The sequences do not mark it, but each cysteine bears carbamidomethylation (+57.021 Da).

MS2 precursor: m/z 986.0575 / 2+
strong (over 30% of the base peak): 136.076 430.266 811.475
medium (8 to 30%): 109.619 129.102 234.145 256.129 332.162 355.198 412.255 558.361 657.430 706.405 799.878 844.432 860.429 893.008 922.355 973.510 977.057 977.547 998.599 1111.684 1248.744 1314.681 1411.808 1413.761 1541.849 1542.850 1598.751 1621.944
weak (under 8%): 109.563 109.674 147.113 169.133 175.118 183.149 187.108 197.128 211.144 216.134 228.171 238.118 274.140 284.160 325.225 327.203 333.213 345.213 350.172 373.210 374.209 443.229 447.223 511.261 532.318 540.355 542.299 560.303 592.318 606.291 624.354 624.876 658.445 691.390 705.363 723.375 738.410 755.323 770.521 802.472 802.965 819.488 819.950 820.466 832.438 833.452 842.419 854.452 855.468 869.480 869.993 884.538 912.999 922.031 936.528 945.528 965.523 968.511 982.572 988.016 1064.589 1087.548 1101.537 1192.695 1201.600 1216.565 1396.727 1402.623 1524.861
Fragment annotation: y1 at 147.113, y2 at 234.145, y3 at 333.213, y4 at 430.266, y5 at 558.361, y6 at 657.430, y7 at 770.521, y9 at 998.599, y10 at 1111.684, y11 at 1248.744, y11^2+ at 624.876, y12 at 1411.808, y12^2+ at 706.405, y14 at 1621.944, y14^2+ at 811.475, y15^2+ at 893.008, y16^2+ at 936.528, b2 at 187.108, b3 at 350.172, b4 at 447.223, b5 at 560.303, b6 at 723.375, b7 at 860.429, b8 at 973.510, b9 at 1087.548, b10 at 1201.600, b11 at 1314.681, b12 at 1413.761, b13 at 1541.849, b14^2+ at 819.950, b15^2+ at 869.480, b16^2+ at 912.999, y1-18 at 129.102, y2-18 at 216.134, y4-18 at 412.255, y5-18 at 540.355, y14-18^2+ at 802.472, y14-17^2+ at 802.965, b3-18 at 332.162, b5-18 at 542.299, b6-18 at 705.363, b7-18 at 842.419, b12-17 at 1396.727, a7 at 832.438, parent-18^2+ at 977.057, parent-17^2+ at 977.547, PV-28 internal at 169.133, PI-28 internal at 183.149, PV internal at 197.128, PI internal at 211.144, VK internal at 228.171, PVS internal at 284.160, VKP internal at 325.225, NIV internal at 327.203, YPI internal at 374.209, PIYHI internal at 624.354, immonium Y at 136.076, b13 isotope at 1542.850
Interpretation: VSYPIYHINNIVKPVSK
Estimated probability: 0.99
Mods: none | Theoretical neutral mass: 1970.0989 Da | Error: +0.8 ppm | Explained intensity: 74% | Cleavages seen: 16 of 16 | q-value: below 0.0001 | Source protein: Phosphoenolpyruvate carboxykinase (ATP) (pckA, A0A6N2V4I3) | Residues: 329-345 | Organism: Bacteroides intestinalis | Residues whose order the peaks leave open: none
Another precursor seems to contribute: ATTVPVGEDQEPMLEQAR (2+, m/z 985.98): y1 at 175.118, b3 at 274.140, b4 at 373.210, y7 at 844.432, y9 at 1101.537, y10 at 1216.565, y12 at 1402.623, y14 at 1598.751

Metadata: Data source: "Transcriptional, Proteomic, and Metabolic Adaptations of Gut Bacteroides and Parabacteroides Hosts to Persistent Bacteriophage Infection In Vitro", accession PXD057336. The peptides result from digestion with trypsin. MS2 spectra: HCD, acquired on Orbitrap Exploris 480.